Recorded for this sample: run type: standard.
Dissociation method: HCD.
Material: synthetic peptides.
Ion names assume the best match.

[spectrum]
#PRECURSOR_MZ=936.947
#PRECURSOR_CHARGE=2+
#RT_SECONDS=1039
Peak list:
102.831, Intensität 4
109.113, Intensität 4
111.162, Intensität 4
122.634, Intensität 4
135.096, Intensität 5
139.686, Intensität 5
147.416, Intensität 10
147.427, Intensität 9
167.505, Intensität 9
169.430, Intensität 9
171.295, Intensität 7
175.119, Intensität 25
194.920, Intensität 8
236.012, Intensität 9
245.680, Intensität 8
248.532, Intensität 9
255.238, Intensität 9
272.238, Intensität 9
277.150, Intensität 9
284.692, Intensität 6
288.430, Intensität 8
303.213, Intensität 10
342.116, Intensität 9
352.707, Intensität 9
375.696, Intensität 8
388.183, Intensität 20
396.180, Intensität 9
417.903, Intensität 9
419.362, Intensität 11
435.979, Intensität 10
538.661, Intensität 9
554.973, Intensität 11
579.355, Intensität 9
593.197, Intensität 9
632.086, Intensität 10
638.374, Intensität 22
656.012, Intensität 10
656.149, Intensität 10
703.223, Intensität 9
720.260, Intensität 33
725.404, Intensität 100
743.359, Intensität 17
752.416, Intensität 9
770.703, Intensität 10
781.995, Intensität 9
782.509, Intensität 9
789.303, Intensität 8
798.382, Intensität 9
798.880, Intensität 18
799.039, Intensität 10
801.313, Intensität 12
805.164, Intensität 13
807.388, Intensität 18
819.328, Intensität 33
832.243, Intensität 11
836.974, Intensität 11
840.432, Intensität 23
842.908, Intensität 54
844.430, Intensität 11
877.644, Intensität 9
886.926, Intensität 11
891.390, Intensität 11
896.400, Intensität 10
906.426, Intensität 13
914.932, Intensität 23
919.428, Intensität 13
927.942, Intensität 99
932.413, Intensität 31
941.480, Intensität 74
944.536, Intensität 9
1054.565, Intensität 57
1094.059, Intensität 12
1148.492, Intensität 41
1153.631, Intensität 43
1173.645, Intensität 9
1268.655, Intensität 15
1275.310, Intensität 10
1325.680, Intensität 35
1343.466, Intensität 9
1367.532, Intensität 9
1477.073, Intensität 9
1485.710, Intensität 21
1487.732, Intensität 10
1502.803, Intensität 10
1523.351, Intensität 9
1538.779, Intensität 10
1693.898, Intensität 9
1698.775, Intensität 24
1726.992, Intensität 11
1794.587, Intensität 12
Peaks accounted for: 175.12 is y_1, 303.21 is y_2, 388.18 is b_4, 638.37 is y_5, 720.26 is b_7, 725.40 is y_6, 743.36 is y_13^2+, 798.38 is y_14-H2O^2+, 798.88 is y_14-NH3^2+, 801.31 is b_8-H2O, 807.39 is y_14^2+, 819.33 is b_8, 840.43 is y_7, 842.91 is y_15^2+, 927.94 is precursor-H2O^2+, 932.41 is b_9, 941.48 is y_8, 1054.57 is y_9, 1148.49 is b_11, 1153.63 is y_10, 1268.66 is y_11, 1325.68 is y_12, 1485.71 is y_13, 1698.78 is b_16
Suggested sequence: TSAQC[Carbamidomethyl]GDVITDSPTHKR
Match probability: 99%
Other possibilities: none close
Molecular formula: C75H125N25O29S; Calculated mass: 1871.8796 Da; Explained intensity: 58%; Bond coverage: 13 of 16; Order not fixed by the main ion series: T1-S2, P13-H15